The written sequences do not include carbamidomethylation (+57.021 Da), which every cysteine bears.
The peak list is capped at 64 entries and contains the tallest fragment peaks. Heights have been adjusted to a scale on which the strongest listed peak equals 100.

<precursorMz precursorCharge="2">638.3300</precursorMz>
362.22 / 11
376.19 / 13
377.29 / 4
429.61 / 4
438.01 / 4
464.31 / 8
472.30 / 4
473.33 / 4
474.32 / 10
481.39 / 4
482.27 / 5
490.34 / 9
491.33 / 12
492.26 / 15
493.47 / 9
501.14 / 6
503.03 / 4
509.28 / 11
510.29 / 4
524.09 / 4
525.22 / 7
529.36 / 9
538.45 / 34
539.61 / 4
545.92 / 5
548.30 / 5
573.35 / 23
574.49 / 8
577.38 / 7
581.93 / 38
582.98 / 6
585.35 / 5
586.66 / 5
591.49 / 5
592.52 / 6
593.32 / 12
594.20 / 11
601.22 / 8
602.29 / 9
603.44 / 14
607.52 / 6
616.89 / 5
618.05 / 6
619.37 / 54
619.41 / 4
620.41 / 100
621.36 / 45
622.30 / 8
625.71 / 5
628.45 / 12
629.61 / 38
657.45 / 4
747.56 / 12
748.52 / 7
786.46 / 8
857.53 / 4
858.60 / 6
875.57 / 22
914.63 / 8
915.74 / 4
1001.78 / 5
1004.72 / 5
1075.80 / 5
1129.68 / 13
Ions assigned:
y5 619.37
p-18(2+) 629.61
y10(2+) 581.93
y9(2+) 538.45
y7 875.57
b10 1129.68
y6 747.56
y3 362.22
y4 490.34
y5-17 602.29
b5 529.36
b7 786.46
b8 914.63
y6+i 748.52
y7-17 858.60
y8 1004.72
b8+i 915.74
y4-17 473.33
y4-18 472.30
b6 657.45
y7-18 857.53
Peptide candidates:
1. ISAEQKEQSQK, probability 0.99
Mods: none | Monoisotopic mass: 1274.6466 Da | Intensity explained: 40% | Backbone bonds with an ion: 9 of 10 | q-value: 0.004 | Observed mass: 1274.645 Da

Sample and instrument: Organisms in this study: Mycoplasmoides genitalium G37 and Mycoplasma mycoides subsp. capri str. GM12. The study tests whether the surface protein hexosylation system, which uses hexoses cleaved from exogenous oligosaccharides, is conserved in minimal-genome mycoplasmas, including the synthetic minimal bacterium JCVI-Syn3A. Membrane-enriched proteins were digested and analysed by LC-MS/MS to find hexosylated peptides and sites. Sample conditions: strain: JCVI-Syn3A; material: membrane-enriched cell fraction; genotype: synthetic minimal genome; medium: SP4 medium with 3 mg/mL maltose; time: stationary phase; extract: trypsin/Lys-C digest, C18 cleanup. Protease: trypsin. The spectra were recorded on LTQ Orbitrap Velos Pro. MS2 resolution: low (0.5 m/z tolerance).